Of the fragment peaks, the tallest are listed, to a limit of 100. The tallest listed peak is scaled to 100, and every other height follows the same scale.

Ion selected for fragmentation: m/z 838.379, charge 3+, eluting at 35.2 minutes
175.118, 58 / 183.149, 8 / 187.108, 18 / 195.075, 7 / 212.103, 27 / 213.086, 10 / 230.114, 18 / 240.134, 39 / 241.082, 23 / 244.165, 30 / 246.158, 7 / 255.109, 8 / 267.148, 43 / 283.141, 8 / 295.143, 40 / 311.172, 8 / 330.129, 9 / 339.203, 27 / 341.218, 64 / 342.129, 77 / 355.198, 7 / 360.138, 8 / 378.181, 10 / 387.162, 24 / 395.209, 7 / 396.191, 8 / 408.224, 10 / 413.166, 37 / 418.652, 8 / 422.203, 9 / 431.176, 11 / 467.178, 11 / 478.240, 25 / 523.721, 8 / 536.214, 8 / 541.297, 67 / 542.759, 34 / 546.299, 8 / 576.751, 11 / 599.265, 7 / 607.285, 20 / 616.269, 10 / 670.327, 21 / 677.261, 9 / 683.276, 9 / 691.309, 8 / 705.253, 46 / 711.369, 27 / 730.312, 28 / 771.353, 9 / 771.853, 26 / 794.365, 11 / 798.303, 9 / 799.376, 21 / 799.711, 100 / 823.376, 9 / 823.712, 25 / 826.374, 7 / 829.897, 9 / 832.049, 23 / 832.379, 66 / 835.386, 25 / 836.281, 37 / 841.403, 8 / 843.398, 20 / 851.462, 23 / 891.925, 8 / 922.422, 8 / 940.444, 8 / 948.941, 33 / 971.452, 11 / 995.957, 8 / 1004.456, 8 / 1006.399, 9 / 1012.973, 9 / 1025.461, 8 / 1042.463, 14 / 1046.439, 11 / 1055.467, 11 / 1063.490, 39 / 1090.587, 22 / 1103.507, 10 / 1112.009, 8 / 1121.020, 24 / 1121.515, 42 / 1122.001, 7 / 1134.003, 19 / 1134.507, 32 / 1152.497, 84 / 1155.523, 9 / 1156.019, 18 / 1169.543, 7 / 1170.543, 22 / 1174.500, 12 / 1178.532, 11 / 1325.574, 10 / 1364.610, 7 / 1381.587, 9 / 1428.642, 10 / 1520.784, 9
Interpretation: DRDTQNLQAQEEEREFYNAR as its M+1 isotope, probable, 90%
Formula: C103H158N34O40
Calculated mass: 2511.1375 Da
Intensity explained: 42%
Protein match: Smad nuclear-interacting protein 1 (SNIP1, Q8TAD8)
Labelled peaks: 175.118 y1, 246.158 y2, 255.109 b2-NH3, 387.162 b3, 422.203 b7^2, 478.240 y7^2, 542.759 y8^2, 607.285 y9^2, 616.269 b5, 670.327 y5, 730.312 b6, 771.353 y12^2, 771.853 y12^2 iso1, 799.376 y6, 799.711 y19^3, 826.374 b7-NH3, 832.049 p-H2O^3, 832.379 p-NH3^3, 835.386 y13^2, 843.398 b7, 891.925 y14^2, 940.444 y15-NH3^2, 948.941 y15^2, 971.452 b8, 1004.456 y16-NH3^2, 1012.973 y16^2, 1025.461 b9-NH3, 1063.490 y17^2, 1112.009 y18-H2O^2, 1121.020 y18^2, 1121.515 y18^2 iso1, 1134.003 b18^2, 1134.507 b18^2 iso1, 1169.543 b19^2, 1170.543 b10, 1325.574 y10-NH3, 1428.642 b12

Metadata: Origin (species): Homo sapiens. Recorded for this sample: clinical group: rheumatoid arthritis; material: CD4+ T cells; treatment: tocilizumab; time: 4 months; method: LC-MS/MS Q Exactive. Enzyme: trypsin. Fragmentation: HCD.